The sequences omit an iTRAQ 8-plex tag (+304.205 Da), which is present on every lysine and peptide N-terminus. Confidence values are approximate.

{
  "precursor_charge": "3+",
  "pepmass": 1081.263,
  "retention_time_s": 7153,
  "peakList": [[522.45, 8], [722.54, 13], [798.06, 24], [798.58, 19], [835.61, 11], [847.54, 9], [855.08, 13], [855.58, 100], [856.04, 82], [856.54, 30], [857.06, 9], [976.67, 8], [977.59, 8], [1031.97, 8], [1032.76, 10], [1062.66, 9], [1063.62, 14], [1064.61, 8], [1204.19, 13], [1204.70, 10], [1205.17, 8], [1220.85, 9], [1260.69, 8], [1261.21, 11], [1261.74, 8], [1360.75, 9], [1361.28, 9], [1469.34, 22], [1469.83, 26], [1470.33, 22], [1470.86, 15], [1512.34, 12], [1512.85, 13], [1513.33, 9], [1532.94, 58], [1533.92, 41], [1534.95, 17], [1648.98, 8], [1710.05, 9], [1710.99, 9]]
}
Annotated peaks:
| m/z | ion |
|---|---|
| 522.45 | y2 |
| 722.54 | y4 |
| 798.06 | b9++ |
| 835.61 | y5 |
| 847.54 | b5 |
| 855.58 | b10++ |
| 1062.66 | y7 |
| 1204.19 | b17++ |
| 1220.85 | y9 |
| 1260.69 | b18++ |
| 1360.75 | b20++ |
| 1532.94 | y12 |
| 1533.92 | y12 isotope |
| 1710.05 | b10 |
| 1710.99 | b10 isotope |
Assignment: N(-17.03)GFIQSLKDDPSQSANLLAEAK (30%); NGFIQ(-17.03)SLKDDPSQSANLLAEAK (5%)
Localization is not certain.
Neutral mass: 3240.767 Da

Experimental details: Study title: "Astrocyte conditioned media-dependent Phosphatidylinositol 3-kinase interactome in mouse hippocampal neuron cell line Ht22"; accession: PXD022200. Sample source (organism): Mus musculus. Protease for the digest: trypsin. Acquisition: CID on Orbitrap Fusion. Fragment masses are of low resolution, good to about 0.5 m/z.